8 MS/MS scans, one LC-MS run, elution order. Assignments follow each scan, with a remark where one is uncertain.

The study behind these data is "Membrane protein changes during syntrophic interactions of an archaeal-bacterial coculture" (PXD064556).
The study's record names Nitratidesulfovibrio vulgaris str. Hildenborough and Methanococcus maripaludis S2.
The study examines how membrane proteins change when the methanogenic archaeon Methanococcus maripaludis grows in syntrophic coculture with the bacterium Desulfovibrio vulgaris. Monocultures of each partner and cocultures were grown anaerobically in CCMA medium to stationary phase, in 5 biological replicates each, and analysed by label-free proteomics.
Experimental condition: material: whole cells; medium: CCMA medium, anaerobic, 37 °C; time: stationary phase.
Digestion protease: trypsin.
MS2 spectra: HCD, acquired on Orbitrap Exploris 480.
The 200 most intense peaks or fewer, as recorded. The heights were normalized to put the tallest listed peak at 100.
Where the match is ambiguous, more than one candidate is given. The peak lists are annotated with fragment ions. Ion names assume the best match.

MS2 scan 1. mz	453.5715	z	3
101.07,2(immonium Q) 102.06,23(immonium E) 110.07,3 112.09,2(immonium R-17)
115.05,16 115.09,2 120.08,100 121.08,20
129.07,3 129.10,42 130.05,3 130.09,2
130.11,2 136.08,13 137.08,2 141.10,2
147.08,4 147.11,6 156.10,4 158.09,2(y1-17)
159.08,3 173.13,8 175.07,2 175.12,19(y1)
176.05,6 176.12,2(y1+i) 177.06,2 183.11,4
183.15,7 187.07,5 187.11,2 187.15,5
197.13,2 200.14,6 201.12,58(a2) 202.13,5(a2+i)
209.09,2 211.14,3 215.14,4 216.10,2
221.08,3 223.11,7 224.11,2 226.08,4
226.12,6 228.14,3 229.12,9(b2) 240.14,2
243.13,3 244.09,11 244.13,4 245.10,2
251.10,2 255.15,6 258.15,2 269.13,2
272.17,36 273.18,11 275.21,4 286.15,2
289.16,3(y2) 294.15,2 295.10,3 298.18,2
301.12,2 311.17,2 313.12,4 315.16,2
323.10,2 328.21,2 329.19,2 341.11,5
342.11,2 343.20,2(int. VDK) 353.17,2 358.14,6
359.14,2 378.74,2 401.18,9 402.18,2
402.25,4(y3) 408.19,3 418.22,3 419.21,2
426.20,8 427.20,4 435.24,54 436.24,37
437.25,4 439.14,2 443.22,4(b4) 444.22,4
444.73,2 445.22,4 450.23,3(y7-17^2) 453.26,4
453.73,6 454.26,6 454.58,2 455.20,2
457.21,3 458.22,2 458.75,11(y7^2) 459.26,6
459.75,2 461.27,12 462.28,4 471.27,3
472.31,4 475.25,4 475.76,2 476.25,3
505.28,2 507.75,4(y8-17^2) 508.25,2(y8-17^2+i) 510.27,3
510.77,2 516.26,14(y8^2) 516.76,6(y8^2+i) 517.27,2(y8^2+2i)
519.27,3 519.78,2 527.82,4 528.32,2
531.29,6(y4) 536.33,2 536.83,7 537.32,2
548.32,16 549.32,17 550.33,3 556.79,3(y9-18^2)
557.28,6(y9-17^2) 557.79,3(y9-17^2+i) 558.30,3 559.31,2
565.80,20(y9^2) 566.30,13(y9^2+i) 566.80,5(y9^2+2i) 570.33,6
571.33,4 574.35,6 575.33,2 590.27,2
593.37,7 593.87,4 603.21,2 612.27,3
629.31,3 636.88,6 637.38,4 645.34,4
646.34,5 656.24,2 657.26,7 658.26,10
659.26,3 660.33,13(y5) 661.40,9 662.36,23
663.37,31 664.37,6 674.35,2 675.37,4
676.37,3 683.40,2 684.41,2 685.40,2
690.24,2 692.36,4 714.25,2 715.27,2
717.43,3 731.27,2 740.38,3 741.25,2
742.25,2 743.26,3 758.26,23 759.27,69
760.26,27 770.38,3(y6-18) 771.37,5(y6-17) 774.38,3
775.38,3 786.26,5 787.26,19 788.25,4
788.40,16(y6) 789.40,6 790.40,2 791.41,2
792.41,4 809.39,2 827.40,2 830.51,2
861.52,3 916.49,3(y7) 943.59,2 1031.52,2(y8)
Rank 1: DIVDKQEELNR (99%)
Monoisotopic mass: 1357.6838 Da
Bonds covered: 9 of 10
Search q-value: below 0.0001
From protein: histidine kinase (DVU_0270, Q72FE4)
Order not fixed by the main ion series: D1-I2
Probable second peptide in the scan: GGENIYPR, charge 2, m/z 453.23; its peaks: b2 at 115.05, b3 at 244.09, y2 at 272.17, b4 at 358.14, y3 at 435.24, y4 at 548.32, y5 at 662.36, y6 at 791.41

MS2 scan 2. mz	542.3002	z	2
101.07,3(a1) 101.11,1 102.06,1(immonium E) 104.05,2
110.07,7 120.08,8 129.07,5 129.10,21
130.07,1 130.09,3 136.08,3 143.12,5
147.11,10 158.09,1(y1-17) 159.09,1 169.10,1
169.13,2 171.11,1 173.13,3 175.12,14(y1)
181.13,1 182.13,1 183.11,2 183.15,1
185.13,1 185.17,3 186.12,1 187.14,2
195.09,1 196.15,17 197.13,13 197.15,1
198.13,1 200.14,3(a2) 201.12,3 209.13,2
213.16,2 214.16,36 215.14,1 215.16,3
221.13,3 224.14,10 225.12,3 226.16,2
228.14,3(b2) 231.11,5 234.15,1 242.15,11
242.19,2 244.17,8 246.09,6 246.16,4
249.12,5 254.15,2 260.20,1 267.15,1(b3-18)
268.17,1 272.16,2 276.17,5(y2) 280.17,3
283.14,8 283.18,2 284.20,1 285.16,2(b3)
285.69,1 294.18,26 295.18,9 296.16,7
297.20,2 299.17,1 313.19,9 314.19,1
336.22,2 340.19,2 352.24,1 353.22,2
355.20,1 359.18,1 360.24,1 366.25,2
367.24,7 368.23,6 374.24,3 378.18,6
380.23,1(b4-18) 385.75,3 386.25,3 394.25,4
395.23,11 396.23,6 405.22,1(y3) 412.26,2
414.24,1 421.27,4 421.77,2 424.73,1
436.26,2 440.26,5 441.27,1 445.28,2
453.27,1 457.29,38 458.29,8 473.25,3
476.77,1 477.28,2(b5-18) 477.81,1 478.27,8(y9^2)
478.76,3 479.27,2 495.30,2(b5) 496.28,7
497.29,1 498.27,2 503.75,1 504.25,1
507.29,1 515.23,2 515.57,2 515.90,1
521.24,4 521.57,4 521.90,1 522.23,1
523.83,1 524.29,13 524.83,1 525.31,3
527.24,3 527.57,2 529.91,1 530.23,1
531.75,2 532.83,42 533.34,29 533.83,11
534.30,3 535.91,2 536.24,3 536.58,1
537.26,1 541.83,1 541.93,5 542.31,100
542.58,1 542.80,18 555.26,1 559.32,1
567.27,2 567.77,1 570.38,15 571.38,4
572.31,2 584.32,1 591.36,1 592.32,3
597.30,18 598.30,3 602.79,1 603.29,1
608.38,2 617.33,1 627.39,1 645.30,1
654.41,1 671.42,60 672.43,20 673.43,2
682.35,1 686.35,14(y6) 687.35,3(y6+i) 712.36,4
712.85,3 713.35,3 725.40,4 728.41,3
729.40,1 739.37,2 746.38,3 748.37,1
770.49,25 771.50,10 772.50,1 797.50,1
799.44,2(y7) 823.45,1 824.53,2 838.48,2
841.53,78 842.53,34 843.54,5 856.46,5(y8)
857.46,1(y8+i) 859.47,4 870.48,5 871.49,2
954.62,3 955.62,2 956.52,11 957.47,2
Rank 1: QVGIPSPETR (80%); or QINLSSFFK (10%)
The fragments do not clearly separate these candidates.
Probable second peptide in the scan: QIAVTLPGKR, charge 2, m/z 541.84; its peaks: b2 at 242.15, b3 at 313.19, y3 at 360.24, y4 at 457.29, y5 at 570.38, y6 at 671.42, y7 at 770.49, y8 at 841.53, y9 at 954.62

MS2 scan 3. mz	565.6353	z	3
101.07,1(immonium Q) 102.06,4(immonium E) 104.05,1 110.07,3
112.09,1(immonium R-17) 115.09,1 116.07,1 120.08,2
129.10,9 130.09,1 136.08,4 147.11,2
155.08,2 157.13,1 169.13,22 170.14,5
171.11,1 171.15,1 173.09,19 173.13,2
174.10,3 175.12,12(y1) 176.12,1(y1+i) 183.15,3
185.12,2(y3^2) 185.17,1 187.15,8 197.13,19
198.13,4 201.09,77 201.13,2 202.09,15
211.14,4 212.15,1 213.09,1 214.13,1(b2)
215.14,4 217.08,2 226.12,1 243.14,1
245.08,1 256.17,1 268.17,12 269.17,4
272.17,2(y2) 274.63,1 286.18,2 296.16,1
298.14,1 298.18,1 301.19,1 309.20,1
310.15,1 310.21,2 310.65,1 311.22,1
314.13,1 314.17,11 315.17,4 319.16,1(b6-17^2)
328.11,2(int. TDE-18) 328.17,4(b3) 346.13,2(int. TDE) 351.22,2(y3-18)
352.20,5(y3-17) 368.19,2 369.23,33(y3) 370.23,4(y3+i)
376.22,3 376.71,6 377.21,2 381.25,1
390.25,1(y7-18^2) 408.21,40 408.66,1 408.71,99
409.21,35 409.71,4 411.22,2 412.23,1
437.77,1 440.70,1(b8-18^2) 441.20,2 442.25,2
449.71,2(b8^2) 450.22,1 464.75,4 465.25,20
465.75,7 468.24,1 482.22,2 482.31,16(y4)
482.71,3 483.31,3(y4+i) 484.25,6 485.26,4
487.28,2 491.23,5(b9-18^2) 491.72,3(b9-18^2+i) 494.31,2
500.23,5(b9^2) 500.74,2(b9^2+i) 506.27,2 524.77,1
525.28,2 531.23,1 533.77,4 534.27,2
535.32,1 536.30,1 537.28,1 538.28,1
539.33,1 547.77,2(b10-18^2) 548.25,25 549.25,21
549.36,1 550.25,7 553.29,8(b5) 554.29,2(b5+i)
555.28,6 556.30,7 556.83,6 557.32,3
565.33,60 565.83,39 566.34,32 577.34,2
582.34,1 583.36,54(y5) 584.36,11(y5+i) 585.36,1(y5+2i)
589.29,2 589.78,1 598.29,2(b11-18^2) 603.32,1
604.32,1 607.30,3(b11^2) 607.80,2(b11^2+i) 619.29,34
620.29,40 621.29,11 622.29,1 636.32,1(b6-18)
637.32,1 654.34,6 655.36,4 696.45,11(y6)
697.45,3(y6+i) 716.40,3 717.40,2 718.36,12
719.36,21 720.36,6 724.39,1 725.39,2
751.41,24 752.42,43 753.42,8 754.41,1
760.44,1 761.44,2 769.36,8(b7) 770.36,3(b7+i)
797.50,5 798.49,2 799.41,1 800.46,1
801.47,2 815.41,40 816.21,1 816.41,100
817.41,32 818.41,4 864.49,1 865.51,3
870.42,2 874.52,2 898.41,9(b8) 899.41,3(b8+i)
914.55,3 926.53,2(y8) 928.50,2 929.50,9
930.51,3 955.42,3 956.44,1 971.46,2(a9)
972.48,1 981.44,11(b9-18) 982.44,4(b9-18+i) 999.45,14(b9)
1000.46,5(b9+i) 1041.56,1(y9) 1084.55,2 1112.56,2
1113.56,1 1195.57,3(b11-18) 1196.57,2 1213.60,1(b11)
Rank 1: GRNPQTDETITLPPR (99%)
Monoisotopic mass: 1693.8747 Da
Bonds covered: 12 of 14
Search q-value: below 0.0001
From protein: Integration host factor subunit alpha (hup-1, Q72F19)
Order not fixed by the main ion series: G1-R2, P4-Q5
Probable second peptide in the scan: AELPVAPM[Oxidation]ER, charge 2, m/z 564.79; its peaks: b2 at 201.09, b3 at 314.17, b4 at 411.22, y4 at 548.25, y5 at 619.29, y6 at 718.36, y7 at 815.41, y8 at 928.50

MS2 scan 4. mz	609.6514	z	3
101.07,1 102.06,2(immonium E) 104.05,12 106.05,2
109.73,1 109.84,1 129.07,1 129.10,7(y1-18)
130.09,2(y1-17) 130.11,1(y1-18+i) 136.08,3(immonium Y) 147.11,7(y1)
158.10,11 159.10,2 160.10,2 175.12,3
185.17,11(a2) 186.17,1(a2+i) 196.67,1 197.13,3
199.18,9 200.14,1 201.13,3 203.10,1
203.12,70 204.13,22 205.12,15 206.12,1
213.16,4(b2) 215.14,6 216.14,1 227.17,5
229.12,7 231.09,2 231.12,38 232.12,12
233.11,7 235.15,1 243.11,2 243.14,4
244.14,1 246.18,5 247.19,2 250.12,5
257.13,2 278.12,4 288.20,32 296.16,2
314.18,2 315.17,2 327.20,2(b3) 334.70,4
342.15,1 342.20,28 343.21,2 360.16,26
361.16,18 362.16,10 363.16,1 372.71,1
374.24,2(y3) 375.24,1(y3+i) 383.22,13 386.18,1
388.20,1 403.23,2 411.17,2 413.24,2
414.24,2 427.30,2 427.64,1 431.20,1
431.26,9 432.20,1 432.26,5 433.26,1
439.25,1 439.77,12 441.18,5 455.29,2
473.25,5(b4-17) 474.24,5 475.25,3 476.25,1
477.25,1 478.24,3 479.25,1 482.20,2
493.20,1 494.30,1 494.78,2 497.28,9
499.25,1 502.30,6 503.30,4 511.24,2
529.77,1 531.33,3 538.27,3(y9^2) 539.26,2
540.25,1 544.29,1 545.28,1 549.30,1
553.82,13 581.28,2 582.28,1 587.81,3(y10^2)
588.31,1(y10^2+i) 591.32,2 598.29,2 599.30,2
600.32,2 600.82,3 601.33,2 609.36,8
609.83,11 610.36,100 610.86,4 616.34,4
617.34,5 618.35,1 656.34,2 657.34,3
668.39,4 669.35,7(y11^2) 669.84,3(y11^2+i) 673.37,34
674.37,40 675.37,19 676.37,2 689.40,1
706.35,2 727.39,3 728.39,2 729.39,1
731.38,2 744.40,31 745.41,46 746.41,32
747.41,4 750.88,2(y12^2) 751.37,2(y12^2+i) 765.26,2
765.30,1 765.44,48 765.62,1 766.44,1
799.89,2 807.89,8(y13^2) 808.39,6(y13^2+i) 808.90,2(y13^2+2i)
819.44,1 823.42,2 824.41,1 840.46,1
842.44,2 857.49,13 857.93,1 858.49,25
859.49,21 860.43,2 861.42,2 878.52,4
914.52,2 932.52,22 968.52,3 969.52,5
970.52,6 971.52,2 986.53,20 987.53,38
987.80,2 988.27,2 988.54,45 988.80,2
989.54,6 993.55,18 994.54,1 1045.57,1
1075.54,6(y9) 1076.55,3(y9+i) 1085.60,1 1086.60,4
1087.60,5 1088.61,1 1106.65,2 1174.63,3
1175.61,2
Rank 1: LVNYYVSKENNENLK (90%)
Monoisotopic mass: 1825.9210 Da
Bonds covered: 7 of 14
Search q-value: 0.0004
From protein: Orotate phosphoribosyltransferase (pyrE, Q6LX60)
Order not fixed by the main ion series: L1-V2, S7-E12, N13-L14
Probable second peptide in the scan: ILDLPHKDLR, charge 2, m/z 610.37; its peaks: y1 at 175.12, b2 at 227.17, y2 at 288.20, b3 at 342.20, y3 at 403.23, y4 at 531.33, y5 at 668.39, b6 at 689.40, y6 at 765.44, y7 at 878.52, b8 at 932.52, y8 at 993.55

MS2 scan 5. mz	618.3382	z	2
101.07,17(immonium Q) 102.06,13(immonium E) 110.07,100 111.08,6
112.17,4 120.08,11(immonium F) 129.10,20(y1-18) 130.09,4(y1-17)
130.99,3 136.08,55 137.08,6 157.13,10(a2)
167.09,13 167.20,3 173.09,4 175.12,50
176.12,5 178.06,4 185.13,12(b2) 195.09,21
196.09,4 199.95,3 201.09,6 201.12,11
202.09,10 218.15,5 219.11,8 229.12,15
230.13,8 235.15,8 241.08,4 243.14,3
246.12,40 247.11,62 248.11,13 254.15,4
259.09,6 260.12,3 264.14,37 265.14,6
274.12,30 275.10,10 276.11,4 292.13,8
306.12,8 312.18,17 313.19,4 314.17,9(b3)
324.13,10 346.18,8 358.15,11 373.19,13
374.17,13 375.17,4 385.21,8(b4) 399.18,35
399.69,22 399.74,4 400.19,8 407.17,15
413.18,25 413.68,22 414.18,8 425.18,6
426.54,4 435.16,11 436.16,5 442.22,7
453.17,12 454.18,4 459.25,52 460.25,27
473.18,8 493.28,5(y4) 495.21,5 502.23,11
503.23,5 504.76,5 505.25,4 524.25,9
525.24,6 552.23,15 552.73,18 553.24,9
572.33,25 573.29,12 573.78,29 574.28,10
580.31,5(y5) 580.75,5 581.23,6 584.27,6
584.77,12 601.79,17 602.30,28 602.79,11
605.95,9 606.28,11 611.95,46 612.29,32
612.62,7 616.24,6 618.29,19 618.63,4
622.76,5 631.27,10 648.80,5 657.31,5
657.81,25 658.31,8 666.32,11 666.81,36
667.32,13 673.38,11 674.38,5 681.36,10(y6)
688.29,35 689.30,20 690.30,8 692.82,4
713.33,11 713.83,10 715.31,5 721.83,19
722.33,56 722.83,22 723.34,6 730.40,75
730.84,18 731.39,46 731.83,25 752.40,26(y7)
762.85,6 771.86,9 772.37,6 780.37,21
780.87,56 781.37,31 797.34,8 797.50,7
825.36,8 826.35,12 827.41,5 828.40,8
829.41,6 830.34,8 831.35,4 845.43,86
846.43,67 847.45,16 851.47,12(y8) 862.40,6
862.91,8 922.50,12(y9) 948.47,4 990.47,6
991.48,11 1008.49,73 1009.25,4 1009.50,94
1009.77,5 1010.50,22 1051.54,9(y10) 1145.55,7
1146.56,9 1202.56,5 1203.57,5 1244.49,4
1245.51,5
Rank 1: LAEAVATSAFQK (90%)
Monoisotopic mass: 1234.6558 Da
Bonds covered: 7 of 11
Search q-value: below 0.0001
From protein: Peptidase, M16 family, putative (DVU_2379, Q729H2)
Order not fixed by the main ion series: L1-A2, A9-K12
Probable second peptide in the scan: QYVEEGHYDGTIFHR, charge 3, m/z 617.62; its peaks: y1 at 175.12, b2 at 292.13, y2 at 312.18, y3 at 459.25, y4 at 572.33, y5 at 673.38, y6 at 730.40, y7 at 845.43, y8 at 1008.49, y9 at 1145.55

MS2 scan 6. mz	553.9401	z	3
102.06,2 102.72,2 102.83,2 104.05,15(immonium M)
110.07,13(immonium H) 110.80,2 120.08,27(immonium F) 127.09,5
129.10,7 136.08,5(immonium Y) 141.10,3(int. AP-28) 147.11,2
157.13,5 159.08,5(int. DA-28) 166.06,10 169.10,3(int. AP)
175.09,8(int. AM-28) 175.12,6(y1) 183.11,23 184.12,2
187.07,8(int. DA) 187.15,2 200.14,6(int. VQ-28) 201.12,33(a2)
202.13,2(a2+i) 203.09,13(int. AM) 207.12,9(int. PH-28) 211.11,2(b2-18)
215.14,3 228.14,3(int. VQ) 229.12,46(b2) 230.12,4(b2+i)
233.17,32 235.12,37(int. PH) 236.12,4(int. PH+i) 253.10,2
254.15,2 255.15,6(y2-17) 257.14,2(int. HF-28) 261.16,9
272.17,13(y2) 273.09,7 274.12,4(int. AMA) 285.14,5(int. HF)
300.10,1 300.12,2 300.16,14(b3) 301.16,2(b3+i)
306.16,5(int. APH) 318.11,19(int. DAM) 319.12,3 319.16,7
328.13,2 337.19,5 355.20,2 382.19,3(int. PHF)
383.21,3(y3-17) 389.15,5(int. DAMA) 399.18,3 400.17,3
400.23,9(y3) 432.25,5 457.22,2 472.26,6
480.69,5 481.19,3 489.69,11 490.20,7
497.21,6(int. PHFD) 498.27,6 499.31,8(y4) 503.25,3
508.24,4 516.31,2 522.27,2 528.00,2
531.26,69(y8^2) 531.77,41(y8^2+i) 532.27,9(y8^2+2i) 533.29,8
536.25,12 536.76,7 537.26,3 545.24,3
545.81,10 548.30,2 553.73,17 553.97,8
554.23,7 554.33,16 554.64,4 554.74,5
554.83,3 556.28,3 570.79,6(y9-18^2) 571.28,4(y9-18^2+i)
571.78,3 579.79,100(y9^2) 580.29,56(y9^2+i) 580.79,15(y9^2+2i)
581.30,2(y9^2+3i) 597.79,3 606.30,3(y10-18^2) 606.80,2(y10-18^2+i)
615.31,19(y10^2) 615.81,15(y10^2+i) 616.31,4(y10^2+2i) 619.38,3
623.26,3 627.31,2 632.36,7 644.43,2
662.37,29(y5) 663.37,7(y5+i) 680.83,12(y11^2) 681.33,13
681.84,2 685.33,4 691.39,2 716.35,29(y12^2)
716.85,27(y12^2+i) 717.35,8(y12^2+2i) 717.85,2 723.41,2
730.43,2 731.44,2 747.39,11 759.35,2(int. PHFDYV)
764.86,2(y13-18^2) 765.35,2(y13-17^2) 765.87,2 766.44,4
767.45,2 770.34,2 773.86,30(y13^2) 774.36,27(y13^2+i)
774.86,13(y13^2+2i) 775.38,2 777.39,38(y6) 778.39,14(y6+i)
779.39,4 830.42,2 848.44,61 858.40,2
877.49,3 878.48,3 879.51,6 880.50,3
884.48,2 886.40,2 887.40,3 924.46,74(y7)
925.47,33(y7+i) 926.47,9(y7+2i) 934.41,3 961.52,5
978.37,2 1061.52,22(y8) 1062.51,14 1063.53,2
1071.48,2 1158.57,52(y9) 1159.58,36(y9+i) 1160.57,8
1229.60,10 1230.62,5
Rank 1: LDAMAPHFDYVQPR (99%)
Monoisotopic mass: 1658.7875 Da
Bonds covered: 13 of 13
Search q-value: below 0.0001
From protein: Aminotransferase (DVU_0392, Q72F23)
Order not fixed by the main ion series: none
Probable second peptide in the scan: FLTDVTIGDK, charge 2, m/z 554.80; its peaks: y1 at 147.11, b2 at 261.16, y3 at 319.16, y4 at 432.25, y5 at 533.29, y6 at 632.36, y7 at 747.39, y8 at 848.44, y9 at 961.52

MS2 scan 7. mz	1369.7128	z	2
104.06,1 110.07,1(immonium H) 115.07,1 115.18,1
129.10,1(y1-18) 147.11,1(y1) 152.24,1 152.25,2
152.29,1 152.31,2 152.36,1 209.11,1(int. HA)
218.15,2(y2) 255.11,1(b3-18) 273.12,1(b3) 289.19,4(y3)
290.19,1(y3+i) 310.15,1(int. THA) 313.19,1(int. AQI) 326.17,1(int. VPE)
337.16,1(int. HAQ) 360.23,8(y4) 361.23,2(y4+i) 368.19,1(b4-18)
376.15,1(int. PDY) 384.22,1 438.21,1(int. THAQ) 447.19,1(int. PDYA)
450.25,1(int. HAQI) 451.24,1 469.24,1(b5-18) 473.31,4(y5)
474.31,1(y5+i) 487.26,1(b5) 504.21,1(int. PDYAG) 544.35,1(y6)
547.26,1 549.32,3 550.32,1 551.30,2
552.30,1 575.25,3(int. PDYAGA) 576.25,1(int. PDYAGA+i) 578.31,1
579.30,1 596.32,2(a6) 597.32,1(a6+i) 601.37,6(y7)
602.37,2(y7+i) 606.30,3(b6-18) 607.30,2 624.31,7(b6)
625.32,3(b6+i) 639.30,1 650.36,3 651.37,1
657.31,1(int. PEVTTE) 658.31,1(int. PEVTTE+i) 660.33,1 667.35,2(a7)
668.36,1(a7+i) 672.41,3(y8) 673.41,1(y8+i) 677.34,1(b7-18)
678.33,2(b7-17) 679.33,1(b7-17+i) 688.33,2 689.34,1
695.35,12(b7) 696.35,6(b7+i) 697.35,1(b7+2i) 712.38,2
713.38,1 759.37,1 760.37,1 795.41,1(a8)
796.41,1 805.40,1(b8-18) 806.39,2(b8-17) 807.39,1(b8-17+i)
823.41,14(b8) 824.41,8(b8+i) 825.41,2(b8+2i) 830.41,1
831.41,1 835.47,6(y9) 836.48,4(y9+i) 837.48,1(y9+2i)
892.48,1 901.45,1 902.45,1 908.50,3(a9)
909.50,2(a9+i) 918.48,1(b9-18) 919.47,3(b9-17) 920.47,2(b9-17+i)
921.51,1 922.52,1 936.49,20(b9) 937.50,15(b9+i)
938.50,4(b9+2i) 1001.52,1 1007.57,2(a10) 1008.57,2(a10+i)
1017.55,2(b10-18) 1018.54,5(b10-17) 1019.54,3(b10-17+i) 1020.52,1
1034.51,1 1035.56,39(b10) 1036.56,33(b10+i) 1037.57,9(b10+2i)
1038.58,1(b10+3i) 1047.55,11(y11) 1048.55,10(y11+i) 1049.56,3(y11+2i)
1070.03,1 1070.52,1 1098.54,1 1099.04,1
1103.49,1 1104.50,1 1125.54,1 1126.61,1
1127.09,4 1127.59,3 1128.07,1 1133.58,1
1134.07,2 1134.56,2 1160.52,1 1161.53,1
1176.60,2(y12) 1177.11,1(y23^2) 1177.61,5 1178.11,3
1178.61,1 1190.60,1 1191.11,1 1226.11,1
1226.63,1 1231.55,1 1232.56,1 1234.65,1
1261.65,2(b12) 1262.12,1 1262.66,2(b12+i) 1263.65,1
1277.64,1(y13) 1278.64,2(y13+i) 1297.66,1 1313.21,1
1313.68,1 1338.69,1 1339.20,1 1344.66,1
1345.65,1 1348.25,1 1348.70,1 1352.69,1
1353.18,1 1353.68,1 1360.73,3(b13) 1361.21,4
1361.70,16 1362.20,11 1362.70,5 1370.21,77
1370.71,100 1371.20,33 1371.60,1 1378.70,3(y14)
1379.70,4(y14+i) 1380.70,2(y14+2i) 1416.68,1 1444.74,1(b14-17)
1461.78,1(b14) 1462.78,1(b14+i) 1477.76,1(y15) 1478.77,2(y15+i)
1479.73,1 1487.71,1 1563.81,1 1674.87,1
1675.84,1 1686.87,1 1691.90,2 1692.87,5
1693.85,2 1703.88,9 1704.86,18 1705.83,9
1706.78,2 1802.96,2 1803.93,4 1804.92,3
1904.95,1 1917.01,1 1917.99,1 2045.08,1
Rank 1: NGTITHAQIVPEVTTEPDYAGAIAAAK (99%)
Monoisotopic mass: 2737.3923 Da
Bonds covered: 22 of 26
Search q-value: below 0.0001
From protein: Thiol peroxidase (tpX, Q72CQ5)
Order not fixed by the main ion series: N1-T3, P11-E12, P17-D18

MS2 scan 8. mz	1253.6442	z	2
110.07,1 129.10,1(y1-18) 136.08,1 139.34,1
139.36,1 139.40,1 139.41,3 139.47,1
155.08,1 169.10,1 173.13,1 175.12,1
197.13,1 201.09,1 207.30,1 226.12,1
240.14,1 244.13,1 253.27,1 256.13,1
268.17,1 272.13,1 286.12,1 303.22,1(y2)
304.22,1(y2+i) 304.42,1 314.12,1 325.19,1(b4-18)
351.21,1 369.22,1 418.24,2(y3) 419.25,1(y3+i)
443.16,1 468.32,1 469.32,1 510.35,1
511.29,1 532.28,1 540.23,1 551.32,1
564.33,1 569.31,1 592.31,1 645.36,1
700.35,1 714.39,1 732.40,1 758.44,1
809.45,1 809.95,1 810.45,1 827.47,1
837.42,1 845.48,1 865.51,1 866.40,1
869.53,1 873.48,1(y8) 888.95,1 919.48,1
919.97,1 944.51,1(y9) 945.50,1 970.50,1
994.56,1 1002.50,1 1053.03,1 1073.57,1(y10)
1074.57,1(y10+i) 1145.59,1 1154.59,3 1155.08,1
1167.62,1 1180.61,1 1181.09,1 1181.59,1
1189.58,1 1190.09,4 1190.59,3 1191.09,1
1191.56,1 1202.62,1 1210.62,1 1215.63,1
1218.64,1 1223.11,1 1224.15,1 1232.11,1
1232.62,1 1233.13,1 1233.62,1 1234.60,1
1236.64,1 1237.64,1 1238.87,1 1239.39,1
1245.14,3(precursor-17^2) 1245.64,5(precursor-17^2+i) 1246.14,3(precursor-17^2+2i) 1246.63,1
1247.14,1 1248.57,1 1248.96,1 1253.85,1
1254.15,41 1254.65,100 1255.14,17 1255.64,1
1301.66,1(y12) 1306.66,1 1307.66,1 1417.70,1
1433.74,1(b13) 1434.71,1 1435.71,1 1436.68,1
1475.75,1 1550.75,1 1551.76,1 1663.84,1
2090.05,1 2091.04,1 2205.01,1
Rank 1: AASITPEFMTRLDEAGIAVDDRK (90%)
Monoisotopic mass: 2505.2533 Da
Bonds covered: 6 of 22
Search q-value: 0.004
From protein: Thioredoxin reductase, putative (DVU_1457, Q72C27)
Order not fixed by the main ion series: A1-R11, L12-D13, G16-D20, R22-K23